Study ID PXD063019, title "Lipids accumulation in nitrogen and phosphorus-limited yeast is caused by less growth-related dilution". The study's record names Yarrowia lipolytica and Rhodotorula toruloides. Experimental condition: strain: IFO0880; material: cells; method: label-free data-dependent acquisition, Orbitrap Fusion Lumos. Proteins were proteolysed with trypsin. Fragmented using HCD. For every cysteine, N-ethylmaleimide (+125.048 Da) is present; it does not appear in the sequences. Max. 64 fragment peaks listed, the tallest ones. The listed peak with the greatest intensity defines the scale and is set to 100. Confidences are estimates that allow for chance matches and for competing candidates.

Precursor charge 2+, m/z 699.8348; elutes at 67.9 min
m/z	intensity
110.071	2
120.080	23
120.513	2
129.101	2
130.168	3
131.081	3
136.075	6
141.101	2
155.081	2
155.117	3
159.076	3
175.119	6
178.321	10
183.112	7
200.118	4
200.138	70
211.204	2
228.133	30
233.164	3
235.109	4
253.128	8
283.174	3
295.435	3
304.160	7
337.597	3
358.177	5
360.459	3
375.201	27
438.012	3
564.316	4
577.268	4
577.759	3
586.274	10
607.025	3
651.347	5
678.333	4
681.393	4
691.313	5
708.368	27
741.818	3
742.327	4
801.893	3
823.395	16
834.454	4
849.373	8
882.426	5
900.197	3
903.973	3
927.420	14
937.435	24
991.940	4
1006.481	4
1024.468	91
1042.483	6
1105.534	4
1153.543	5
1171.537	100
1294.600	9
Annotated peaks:
Imm-F: 120.08
y1: 175.12
a2: 200.14
b2: 228.13
internal-FS: 235.11
y2: 304.16
b3-17: 358.18
b3: 375.20
y4: 564.32
y10-18^2: 577.27
y10-17^2: 577.76
y10^2: 586.27
y5: 651.35
b6: 691.31
y6: 708.37
y7: 823.40
y8: 937.44
y9: 1024.47
y10-18: 1153.54
y10: 1171.54
Best match: NLFSNDGSFLER
Posterior probability: 0.99
Other candidates: none found
Modified residues: none
Formula: C61H91N17O21
Monoisotopic mass: 1397.6575 Da
Precursor mass error: -1.8 ppm
Intensity explained: 74%
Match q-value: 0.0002
Residues the ladder does not order: N1-L2, F9-L10